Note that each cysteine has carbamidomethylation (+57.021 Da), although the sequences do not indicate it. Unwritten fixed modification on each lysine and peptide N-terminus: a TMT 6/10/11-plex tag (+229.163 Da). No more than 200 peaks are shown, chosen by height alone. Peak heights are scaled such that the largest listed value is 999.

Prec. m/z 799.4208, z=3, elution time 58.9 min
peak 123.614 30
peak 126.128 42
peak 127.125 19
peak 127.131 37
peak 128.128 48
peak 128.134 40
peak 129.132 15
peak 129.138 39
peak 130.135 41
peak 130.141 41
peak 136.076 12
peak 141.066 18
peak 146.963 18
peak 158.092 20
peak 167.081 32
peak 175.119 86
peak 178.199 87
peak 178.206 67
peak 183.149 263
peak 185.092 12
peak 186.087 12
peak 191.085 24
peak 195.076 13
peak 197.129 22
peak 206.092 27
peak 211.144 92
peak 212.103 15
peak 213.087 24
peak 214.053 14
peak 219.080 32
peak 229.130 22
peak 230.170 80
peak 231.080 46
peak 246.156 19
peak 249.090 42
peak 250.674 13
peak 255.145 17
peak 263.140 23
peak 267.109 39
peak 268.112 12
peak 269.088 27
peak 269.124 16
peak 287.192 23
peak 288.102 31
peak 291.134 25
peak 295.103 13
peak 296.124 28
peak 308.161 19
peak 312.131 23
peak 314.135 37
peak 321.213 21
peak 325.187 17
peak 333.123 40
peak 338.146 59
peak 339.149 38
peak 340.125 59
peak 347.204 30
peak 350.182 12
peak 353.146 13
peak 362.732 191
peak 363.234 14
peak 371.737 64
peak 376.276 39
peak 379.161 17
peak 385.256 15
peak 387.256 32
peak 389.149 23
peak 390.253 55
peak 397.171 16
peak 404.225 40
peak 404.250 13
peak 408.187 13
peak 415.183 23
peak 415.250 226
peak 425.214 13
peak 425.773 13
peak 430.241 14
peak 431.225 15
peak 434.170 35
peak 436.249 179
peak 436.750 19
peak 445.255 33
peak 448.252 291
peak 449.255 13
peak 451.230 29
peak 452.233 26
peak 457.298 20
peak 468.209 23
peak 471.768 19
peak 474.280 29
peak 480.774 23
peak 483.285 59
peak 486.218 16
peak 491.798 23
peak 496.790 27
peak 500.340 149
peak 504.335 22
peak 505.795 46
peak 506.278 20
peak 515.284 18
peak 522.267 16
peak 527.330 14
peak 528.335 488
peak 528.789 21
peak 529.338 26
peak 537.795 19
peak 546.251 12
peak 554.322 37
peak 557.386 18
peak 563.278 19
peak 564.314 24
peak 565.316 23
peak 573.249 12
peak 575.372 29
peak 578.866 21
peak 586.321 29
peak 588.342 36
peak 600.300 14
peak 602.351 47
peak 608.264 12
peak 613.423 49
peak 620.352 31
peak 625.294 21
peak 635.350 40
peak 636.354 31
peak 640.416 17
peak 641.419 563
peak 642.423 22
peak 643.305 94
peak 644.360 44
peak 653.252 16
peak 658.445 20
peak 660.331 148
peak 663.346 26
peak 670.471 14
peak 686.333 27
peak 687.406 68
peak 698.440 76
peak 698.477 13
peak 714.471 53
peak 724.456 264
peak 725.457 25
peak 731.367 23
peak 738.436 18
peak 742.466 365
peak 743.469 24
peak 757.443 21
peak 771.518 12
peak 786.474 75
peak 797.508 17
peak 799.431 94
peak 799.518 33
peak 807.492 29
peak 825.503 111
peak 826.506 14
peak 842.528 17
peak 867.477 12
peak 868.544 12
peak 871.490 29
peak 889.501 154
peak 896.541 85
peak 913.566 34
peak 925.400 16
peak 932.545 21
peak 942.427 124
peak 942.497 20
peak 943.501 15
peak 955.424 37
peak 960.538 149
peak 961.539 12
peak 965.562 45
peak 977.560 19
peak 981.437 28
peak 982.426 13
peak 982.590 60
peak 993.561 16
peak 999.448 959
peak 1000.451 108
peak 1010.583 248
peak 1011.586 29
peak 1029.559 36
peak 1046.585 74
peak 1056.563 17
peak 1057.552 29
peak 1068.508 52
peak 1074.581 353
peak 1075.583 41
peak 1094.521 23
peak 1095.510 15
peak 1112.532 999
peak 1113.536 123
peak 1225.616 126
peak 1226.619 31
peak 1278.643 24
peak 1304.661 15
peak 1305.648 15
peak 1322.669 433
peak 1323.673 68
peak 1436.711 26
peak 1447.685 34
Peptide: GQILTM(+15.99)ANPIIGN(-17.03)GGAPDTTAR [70%]
Matched peaks: 126.13: reporter, 127.13: reporter, 127.13: reporter, 128.13: reporter, 128.13: reporter, 129.13: reporter, 129.14: reporter, 130.14: reporter, 130.14: reporter, 158.09: y1-NH3+, 175.12: y1+, 183.15: int(PI-CO), 185.09: int(PD-CO), 186.09: int(AN), 191.09: int(M(+15.99)A-CO), 211.14: int(PI), 212.10: int(NP), 213.09: int(PD), 219.08: int(M(+15.99)A), 229.13: y2-NH3+, 230.17: cleaved tag, 231.08: int(TM(+15.99)-H2O), 246.16: y2+, 249.09: int(TM(+15.99)), 269.09: int(GN(-17.03)GG), 287.19: b1+, 296.12: int(PDT-H2O), 314.14: int(PDT), 325.19: int(NPI), 333.12: int(M(+15.99)AN), 347.20: y3+, 387.26: a2+, 415.18: int(PDTT), 415.25: b2+, 430.24: y4-H2O+, 431.23: y4-NH3+, 434.17: int(TM(+15.99)AN), 448.25: y4+, 449.26: y4+ isotope, 486.22: int(PDTTA), 500.34: a3+, 528.34: b3+, 529.34: b3+ isotope, 546.25: y5-NH3+, 563.28: y5+, 613.42: a4+, 641.42: b4+, 642.42: b4+ isotope, 643.31: y6-NH3+, 660.33: y6+, 714.47: a5+, 724.46: b5-H2O+, 725.46: b5-H2O+ isotope, 731.37: y7+, 742.47: b5+, 743.47: b5+ isotope, 825.50: b6-CH4SO+, 826.51: b6-CH4SO+ isotope, 871.49: b6-H2O+, 889.50: b6+, 896.54: b7-CH4SO+, 925.40: y10-NH3+, 932.55: a7+, 942.43: y10+, 960.54: b7+, 961.54: b7+ isotope, 981.44: y11-H2O+, 982.43: y11-NH3+, 999.45: y11+, 1000.45: y11+ isotope, 1010.58: b8-CH4SO+, 1011.59: b8-CH4SO+ isotope, 1046.59: a8+, 1056.56: b8-H2O+, 1057.55: b8-NH3+, 1074.58: b8+, 1075.58: b8+ isotope, 1094.52: y12-H2O+, 1095.51: y12-NH3+, 1112.53: y12+, 1113.54: y12+ isotope, 1225.62: y13+, 1226.62: y13+ isotope, 1304.66: y14-H2O+, 1305.65: y14-NH3+, 1322.67: y14+, 1323.67: y14+ isotope, 1436.71: y15+

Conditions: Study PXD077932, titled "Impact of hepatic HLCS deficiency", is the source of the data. Taxon: Mus musculus. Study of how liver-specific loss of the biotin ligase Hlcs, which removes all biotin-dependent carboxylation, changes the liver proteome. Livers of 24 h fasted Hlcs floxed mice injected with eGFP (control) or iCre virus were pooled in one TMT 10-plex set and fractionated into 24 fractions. Sample conditions: run type: fraction series; material: liver; genotype: Hlcs floxed; time: 24 h fasted; tmt mix: eGFP-injected control and iCre-injected Hlcs liver knockout; fraction: 5. Digestion enzyme: trypsin. The mass spectrometer used was Orbitrap Fusion Lumos, with HCD as the fragmentation method.